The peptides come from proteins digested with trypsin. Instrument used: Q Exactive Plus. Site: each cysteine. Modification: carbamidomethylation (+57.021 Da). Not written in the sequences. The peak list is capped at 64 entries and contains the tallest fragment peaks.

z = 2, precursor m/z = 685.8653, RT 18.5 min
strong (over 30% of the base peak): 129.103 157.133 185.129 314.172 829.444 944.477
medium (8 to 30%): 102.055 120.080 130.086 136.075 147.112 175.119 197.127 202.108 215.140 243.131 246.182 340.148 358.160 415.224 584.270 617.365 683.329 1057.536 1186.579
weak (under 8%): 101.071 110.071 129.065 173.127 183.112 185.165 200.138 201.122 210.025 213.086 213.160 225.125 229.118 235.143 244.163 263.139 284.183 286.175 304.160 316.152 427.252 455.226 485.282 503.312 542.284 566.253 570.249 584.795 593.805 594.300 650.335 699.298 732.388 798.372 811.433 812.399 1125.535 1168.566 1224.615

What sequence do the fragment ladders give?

At charge 2+, a precursor m/z of 685.8653 gives a neutral mass of 1369.716 Da.

From a start of water plus a proton (19.018), the y ions read from the C-terminal end:
y1 147.112: +128.094 = K
y2 246.182: +99.070 = V
y4 503.312: +257.130 = a gap (could be A + W, or E + K, or R + T, in either order)
y5 617.365: +114.053 = N
y6 732.388: +115.023 = D
y7 829.444: +97.056 = P
y8 944.477: +115.033 = D
Between the last y ion and the whole peptide (MH+): 426.25 = a stretch of undetermined residues

Here is the b series, read from the N-terminus and starting from a proton (1.007):
b2 185.129: +184.122 = a gap (could be A + L/I, in either order)
b3 314.172: +129.043 = E
b4 427.252: +113.080 = L/I
b5 542.284: +115.032 = D
b? 1125.535: +583.251 = a stretch of undetermined residues
b? 1224.615: +99.080 = V
Gap from the last b ion to MH+ - H2O: 128.10 = K

Result: <gap 184.122>ELDPDN<gap 257.130>VK, incomplete where a mass is shown. Leu and Ile weigh the same, so both are written L.

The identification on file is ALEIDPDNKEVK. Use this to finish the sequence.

- AL: calculated 184.121, observed 184.122
- KE: calculated 257.138, observed 257.130
The peptide's calculated mass is 1369.709 Da.

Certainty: almost certain, 99%
Fragment annotation: 147.112 is y1 | 246.182 is y2 | 503.312 is y4 | 617.365 is y5 | 732.388 is y6 | 829.444 is y7 | 415.224 is y7^2 | 944.477 is y8 | 1057.536 is y9 | 1186.579 is y10 | 593.805 is y10^2 | 650.335 is y11^2 | 185.129 is b2 | 314.172 is b3 | 427.252 is b4 | 542.284 is b5 | 1125.535 is b10 | 1224.615 is b11 | 129.103 is y1-H2O | 130.086 is y1-NH3 | 811.433 is y7-H2O | 812.399 is y7-NH3 | 1168.566 is y10-H2O | 584.795 is y10-H2O^2 | 157.133 is a2 | 286.175 is a3 | 201.122 is internal-ID-CO | 213.086 is internal-DP | 229.118 is internal-ID | 340.148 is internal-EID-H2O | 358.160 is internal-EID | 455.226 is internal-PDNK | 584.270 is internal-PDNKE | 102.055 is immonium E